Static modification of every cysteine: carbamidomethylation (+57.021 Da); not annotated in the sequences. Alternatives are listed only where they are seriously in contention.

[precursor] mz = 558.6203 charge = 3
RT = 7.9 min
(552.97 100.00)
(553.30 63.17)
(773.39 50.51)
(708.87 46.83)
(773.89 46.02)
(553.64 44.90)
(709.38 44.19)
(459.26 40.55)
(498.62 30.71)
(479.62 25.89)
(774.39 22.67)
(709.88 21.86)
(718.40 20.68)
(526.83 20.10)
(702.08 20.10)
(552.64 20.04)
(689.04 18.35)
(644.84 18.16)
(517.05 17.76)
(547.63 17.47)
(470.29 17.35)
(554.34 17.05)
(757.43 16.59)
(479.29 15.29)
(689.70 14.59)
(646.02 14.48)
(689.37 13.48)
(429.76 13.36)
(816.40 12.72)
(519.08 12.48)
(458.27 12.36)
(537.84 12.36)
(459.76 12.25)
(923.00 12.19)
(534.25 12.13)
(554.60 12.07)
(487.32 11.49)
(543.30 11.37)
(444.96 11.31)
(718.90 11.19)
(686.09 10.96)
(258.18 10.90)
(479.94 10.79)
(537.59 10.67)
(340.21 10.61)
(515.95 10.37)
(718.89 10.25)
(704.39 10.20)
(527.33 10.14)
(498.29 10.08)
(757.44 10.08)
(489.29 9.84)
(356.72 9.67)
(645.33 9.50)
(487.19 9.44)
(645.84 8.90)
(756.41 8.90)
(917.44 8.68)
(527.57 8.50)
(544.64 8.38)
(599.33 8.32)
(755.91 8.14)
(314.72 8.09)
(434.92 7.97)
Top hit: KEKELETGPKASHGY [firm]
Modifications: none
Calculated monoisotopic mass: 1672.8420 Da
Error: -1.8 ppm
Precursor neutral mass: 1672.839 Da
Order not fixed by the main ion series: E4-L5, P9-K10, A11-H13
Annotated peaks:
258.18,b2
314.72,b5(2+)
429.76,b7(2+)
458.27,b8(2+)
459.26,y9(2+)
498.62,b14(3+)
534.25,y5
552.97,prec-H2O(3+)
644.84,y12(2+)
708.87,y13(2+)
718.40,b13(2+)
757.43,b6
773.39,y14(2+)
816.40,y8
917.44,y9

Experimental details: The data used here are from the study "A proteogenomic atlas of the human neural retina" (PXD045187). Source species: Homo sapiens. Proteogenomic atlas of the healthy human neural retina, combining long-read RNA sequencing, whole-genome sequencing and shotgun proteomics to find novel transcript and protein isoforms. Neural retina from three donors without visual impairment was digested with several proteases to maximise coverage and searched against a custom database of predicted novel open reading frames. The sample: material: neural retina; clinical group: healthy (no visual impairment). Proteins were subjected to digestion with chymotrypsin. Spectra were acquired on timsTOF Pro 2. Fragment masses are of low resolution, good to about 0.5 m/z.